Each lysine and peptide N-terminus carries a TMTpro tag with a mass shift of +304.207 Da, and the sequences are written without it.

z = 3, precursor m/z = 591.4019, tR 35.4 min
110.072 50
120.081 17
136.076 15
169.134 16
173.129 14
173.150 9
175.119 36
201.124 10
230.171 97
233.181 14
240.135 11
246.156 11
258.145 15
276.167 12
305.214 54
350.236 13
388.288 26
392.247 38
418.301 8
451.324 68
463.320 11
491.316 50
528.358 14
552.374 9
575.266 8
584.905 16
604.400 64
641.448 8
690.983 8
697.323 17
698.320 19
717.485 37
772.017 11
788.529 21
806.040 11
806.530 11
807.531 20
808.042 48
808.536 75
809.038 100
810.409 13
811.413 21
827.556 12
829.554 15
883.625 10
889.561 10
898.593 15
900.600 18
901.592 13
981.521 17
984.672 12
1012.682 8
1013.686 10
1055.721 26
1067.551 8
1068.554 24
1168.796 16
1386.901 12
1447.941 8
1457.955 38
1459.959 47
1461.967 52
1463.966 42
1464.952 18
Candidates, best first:
* SVIIATKK (0.99)
Molecular formula: C63[13C]21H149N13[15N]6O20
Precursor error: +4.8 ppm
Intensity explained: 30%
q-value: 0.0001
From protein: Lipopolysaccharide-responsive and beige-like anchor protein (Lrba, Q9ESE1)
Organism: Mus musculus
Observed mass: 1771.184 Da
Residues the ladder does not order: none
Ion assignments: 305.214 whole tag; 392.247 b1; 451.324 y1; 463.320 a2; 491.316 b2; 528.358 y4++; 584.905 y5++; 604.400 b3; 641.448 y6++; 690.983 y7++; 717.485 b4; 788.529 b5; 883.625 y2; 889.561 b6; 984.672 y3; 1055.721 y4; 1168.796 y5

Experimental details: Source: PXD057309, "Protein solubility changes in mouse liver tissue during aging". In terms of species, the sample is from Mus musculus. Experimental condition: run type: fraction series; material: liver; fraction: 15. Digestion was done with trypsin. These are HCD spectra acquired on Orbitrap Exploris 480.